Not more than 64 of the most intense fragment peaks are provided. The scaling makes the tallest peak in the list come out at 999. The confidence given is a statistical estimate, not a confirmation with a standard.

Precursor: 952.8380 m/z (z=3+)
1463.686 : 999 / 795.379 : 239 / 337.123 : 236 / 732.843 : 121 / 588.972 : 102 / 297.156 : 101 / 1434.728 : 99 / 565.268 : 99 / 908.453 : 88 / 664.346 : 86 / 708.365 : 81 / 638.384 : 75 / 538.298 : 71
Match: QVLTLTPAQIQSLPSDQQLMVENFR
Probability: 0.60
Not ruled out: none of these 0.40
Identified fragments:
1463.686 : 999 y12 / 795.379 : 239 y6 / 337.123 : 236 ? / 732.843 : 121 ? / 588.972 : 102 ? / 297.156 : 101 internal PAQ / 1434.728 : 99 ? / 565.268 : 99 y4 / 908.453 : 88 y7 / 664.346 : 86 y5 / 708.365 : 81 ? / 638.384 : 75 b6-H2O / 538.298 : 71 internal PAQIQ

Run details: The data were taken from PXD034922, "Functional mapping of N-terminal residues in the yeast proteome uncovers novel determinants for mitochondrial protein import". Sample: Saccharomyces cerevisiae. The protease here was trypsin. Instrument = Q Exactive; fragmentation = HCD.